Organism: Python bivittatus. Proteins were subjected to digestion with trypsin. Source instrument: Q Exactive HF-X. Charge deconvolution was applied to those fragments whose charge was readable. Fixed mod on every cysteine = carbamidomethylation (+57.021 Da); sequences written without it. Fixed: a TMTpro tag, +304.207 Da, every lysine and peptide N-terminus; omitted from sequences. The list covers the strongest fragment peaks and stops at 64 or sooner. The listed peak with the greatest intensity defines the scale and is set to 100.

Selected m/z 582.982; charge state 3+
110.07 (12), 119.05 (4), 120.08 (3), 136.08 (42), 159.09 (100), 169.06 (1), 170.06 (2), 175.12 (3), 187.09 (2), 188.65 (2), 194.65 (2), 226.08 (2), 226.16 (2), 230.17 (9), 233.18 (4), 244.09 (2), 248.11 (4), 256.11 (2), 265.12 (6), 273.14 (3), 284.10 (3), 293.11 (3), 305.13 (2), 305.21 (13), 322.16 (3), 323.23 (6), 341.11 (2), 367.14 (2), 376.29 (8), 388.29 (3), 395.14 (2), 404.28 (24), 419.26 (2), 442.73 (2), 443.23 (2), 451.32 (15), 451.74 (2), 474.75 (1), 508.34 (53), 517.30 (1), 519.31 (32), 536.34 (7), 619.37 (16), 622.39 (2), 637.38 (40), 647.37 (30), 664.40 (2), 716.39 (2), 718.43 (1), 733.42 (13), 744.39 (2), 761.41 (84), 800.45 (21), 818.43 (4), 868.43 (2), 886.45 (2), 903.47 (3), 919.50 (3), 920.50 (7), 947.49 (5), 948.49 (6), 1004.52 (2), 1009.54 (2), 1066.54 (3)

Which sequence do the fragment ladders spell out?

Precursor m/z = 582.982, charge = 3+, neutral mass = 1745.924 Da.

y ladder, read from the C-terminal end, beginning with water plus a proton (19.018):
y1 451.32: +432.30 = K(+304.21)
y2 508.34: +57.02 = G
y3 637.38: +129.04 = E
y4 800.45: +163.07 = Y
From: last y ion; to: whole peptide (MH+); difference: 946.48 = a gap that this step does not resolve

b ions: N-terminus first, starting mass one proton (1.007):
b1 404.28: +403.27 = V with the terminal +304.21
b2 519.31: +115.03 = D
b3 647.37: +128.06 = Q
b4 761.41: +114.04 = N
b5 947.49: +186.08 = W

The spectrum matches VDQNWYEGK, whose calculated mass is 1745.923 Da.

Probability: 99%
Peak identities:
136.08 → Imm-Y
159.09 → Imm-W
226.16 → y1++
244.09 → DQ internal
265.12 → YE-CO internal
293.11 → YE internal
305.21 → intact tag
376.29 → a1+
404.28 → b1+
451.32 → y1+
508.34 → y2+
519.31 → b2+
619.37 → a3+
637.38 → y3+
647.37 → b3+
733.42 → a4+
744.39 → b4-NH3+
761.41 → b4+
800.45 → y4+
919.50 → a5+
947.49 → b5+